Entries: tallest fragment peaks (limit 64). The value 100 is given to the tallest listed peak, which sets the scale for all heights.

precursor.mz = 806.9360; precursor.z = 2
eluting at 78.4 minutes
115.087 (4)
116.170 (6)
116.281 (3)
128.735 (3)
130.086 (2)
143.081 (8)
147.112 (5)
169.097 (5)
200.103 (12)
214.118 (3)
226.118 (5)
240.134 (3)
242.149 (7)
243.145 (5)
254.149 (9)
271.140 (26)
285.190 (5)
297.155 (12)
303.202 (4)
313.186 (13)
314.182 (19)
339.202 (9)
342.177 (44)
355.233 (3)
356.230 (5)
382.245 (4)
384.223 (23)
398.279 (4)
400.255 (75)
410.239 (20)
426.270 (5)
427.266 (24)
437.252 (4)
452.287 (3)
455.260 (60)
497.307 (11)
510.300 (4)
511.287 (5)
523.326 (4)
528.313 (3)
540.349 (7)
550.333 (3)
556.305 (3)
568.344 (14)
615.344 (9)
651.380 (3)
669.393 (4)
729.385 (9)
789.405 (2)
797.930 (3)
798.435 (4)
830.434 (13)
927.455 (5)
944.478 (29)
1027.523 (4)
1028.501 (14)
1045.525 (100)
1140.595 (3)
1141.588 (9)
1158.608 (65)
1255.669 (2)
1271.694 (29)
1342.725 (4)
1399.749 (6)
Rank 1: AAAGALITNTNSQPK[Formyl]K (0.90)
PTMs: formylation on K15
Calculated mass: 1611.8580 Da
Precursor mass error: -0.4 ppm
Share of listed intensity explained: 85%
Bonds covered: 14 of 15
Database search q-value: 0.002
Neutral mass: 1611.857 Da
Annotation: {"115.087": "a2", "130.086": "y1-NH3", "143.081": "b2", "147.112": "y1", "200.103": "internal-AAG", "214.118": "b3", "226.118": "internal-QP", "242.149": "internal-GAL", "243.145": "a4", "254.149": "internal-PK[Formyl]", "271.140": "b4", "285.190": "y2-H2O", "303.202": "y2", "313.186": "internal-AGAL", "314.182": "a5", "342.177": "b5", "355.233": "internal-GALI", "382.245": "y3-H2O", "400.255": "y3", "427.266": "a6", "437.252": "b6-H2O", "455.260": "b6", "510.300": "y4-H2O", "511.287": "y4-NH3", "528.313": "y4", "540.349": "a7", "550.333": "b7-H2O", "568.344": "b7", "615.344": "y5", "651.380": "b8-H2O", "669.393": "b8", "729.385": "y6", "797.930": "p-H2O(2+)", "798.435": "p-H2O(2+)+i", "830.434": "y7", "927.455": "y8-NH3", "944.478": "y8", "1027.523": "y9-H2O", "1028.501": "y9-NH3", "1045.525": "y9", "1140.595": "y10-H2O", "1141.588": "y10-NH3", "1158.608": "y10", "1271.694": "y11", "1342.725": "y12", "1399.749": "y13"}

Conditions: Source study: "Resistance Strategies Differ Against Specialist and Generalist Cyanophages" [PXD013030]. Recorded for this sample: organism: Synechococcus; treatment: cyanophage infection. Proteins were digested with trypsin. Note that the data were acquired on Q Exactive with HCD fragmentation.